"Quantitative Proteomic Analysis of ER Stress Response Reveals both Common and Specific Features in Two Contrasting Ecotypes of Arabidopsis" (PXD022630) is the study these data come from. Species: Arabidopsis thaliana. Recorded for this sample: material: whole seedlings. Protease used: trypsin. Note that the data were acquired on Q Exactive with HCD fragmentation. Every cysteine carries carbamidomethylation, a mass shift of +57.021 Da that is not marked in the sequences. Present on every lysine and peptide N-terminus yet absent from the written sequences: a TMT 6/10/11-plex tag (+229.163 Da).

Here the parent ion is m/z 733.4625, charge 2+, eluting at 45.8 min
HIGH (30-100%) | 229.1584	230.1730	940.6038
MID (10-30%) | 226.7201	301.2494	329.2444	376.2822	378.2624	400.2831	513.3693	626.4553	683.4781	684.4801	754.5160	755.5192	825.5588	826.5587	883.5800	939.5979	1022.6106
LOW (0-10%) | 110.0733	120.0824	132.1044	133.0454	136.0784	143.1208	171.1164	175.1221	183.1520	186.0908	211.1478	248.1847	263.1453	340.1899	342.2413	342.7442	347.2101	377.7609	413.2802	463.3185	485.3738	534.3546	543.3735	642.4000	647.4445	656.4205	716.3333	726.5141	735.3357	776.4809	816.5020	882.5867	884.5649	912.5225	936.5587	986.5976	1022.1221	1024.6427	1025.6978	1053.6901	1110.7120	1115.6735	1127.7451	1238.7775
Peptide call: VAILGAAGGIGQPL (99%)
Mods: only the fixed ones; Formula: C64[13C]4H117N16[15N]O18; Monoisotopic mass: 1464.8867 Da; Precursor mass error: +16.2 ppm; Intensity explained: 50%; Bond coverage: 10 of 13; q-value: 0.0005; Observed mass: 1464.910 Da
Labelled peaks: 132.1044 -> y1, 229.1584 -> y2, 329.2444 -> b1, 400.2831 -> b2, 513.3693 -> b3, 626.4553 -> b4, 683.4781 -> b5, 754.5160 -> b6, 825.5588 -> b7, 939.5979 -> b9, 211.1478 -> y2-H2O, 340.1899 -> y3-NH3, 301.2494 -> a1, 485.3738 -> a3, 726.5141 -> a6, 143.1208 -> internal LG-CO, 171.1164 -> internal LG, 186.0908 -> internal GQ, 230.1730 -> whole tag